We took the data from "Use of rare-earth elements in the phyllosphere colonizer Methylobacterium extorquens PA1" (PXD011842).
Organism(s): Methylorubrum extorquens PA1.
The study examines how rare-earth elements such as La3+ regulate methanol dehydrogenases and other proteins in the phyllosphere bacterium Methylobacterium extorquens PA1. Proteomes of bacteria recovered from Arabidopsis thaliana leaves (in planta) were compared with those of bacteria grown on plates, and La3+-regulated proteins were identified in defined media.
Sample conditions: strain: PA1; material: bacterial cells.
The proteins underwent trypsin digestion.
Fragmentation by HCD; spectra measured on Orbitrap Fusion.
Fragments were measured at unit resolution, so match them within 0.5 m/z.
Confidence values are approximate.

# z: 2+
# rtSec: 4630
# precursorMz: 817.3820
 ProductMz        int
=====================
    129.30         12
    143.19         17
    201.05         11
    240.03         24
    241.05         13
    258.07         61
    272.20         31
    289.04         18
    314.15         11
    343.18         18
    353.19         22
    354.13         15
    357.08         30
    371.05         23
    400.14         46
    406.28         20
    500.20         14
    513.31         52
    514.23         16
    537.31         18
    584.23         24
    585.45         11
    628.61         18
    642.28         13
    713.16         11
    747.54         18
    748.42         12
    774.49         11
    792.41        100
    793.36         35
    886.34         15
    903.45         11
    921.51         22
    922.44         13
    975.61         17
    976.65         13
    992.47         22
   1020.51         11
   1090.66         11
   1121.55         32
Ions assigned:
ion	m/z
y3 +MQK	406.28
y4 +M	537.31
y7 +PSA	792.41
y8 +E	921.51
y9 +A	992.47
y10 +E	1121.55
b1 +(+43.01)-V	143.19
b2 +E	272.20
b3 +Q	400.14
b4 +L	513.31
b5 +E	642.28
y7-18	774.49
y8-18	903.45
b4 13C	514.23
y7 13C	793.36
Candidate: (+43.01)-VEQLEAEPSAMMQK (very likely)
Error: +0.4 ppm
Bonds covered: 9 of 13
Protein match: Small ribosomal subunit protein bS6 (rpsF, A9W8G4)
Location: 93-106
Organism: Methylorubrum extorquens
Measured neutral mass: 1632.749 Da